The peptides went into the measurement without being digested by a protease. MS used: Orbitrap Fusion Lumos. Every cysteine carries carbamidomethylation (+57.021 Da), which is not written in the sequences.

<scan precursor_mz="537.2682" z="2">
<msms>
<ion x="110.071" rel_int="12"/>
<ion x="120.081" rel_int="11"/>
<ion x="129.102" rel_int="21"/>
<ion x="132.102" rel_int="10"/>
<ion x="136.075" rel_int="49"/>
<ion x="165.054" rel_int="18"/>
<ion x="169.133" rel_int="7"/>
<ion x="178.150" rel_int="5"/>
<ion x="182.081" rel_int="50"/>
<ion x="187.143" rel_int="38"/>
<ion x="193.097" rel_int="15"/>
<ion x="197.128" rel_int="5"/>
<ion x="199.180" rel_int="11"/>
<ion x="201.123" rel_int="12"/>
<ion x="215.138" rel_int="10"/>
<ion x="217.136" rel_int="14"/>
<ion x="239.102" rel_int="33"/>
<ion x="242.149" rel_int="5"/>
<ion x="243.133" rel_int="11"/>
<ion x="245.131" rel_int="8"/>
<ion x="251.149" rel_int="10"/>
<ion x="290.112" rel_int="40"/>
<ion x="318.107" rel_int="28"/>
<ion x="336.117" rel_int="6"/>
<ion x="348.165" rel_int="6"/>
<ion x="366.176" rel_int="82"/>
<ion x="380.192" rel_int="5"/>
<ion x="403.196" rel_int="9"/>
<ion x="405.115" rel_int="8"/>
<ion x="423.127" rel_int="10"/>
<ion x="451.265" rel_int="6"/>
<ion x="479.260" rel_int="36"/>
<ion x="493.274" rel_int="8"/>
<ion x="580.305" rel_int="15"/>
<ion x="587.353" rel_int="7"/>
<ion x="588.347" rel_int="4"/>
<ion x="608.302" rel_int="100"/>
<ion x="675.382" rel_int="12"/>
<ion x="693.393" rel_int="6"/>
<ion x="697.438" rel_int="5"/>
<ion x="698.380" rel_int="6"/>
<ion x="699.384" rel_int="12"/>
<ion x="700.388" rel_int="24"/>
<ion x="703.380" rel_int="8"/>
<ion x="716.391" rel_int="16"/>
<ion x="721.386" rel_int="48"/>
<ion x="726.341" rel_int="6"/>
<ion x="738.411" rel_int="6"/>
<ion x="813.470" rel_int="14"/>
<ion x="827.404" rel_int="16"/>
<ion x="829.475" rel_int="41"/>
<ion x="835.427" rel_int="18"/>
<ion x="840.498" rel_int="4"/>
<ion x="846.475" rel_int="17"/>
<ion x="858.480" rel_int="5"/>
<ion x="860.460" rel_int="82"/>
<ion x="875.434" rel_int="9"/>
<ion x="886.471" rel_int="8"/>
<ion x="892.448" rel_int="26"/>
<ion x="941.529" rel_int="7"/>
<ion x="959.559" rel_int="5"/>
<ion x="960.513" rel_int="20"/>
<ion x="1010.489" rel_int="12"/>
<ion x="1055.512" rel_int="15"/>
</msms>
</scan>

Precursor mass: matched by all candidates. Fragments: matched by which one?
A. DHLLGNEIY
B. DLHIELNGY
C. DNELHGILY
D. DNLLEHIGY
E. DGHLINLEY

DLHIELNGY, candidate B. Match counts for b and y ions: 4 for A, 8 for B, 2 for C, 5 for D and 2 for E.

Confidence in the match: confident, 99%
Assigned peaks: {"imm(H)": 110.071, "imm(Y)": 136.075, "y1": 182.081, "a2": 201.123, "internal IE-CO": 215.138, "y2": 239.102, "internal IE": 243.133, "internal LH": 251.149, "y3-NH3": 336.117, "b3-H2O": 348.165, "b3": 366.176, "internal HIE": 380.192, "a4": 451.265, "b4": 479.260, "internal LHIE": 493.274, "a5": 580.305, "b5": 608.302, "a6": 693.393, "b6-H2O": 703.380, "b6": 721.386, "y7-H2O": 827.404, "b7": 835.427, "b8": 892.448}